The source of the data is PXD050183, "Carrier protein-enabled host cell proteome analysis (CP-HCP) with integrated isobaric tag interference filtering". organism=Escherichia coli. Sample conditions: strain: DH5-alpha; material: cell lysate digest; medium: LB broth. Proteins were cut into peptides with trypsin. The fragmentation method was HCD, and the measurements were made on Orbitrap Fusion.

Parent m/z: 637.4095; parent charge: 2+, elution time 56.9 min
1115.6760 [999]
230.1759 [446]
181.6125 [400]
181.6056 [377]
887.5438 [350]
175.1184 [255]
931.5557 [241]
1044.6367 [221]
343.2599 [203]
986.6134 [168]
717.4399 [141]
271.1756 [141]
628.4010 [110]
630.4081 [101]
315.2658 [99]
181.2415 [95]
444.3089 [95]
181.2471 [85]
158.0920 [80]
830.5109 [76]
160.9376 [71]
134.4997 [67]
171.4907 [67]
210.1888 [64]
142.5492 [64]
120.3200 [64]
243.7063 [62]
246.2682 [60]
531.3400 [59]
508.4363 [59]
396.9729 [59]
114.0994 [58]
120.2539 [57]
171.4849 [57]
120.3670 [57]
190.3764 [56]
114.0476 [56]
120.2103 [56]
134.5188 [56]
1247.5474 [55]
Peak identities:
ion	m/z
y1	175.1184
y9	931.5557
b1	343.2599
b2	444.3089
b3	531.3400
b4	630.4081
b5	717.4399
b6	830.5109
b7	887.5438
b8	986.6134
y1-NH3	158.0920
y2-NH3	271.1756
a1	315.2658
precursor-H2O 2+	628.4010
Suggested sequence: (tmt)-LTSVSLGVIR [very strong]
PTMs: a TMT 6/10/11-plex tag on the N-terminus
Monoisotopic mass: 1272.7968 Da
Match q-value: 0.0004
Protein match: Phosphate acetyltransferase (pta, P0A9M8)
Position in protein: 16-25
Species: Escherichia coli
Termini: one end was not made by the enzyme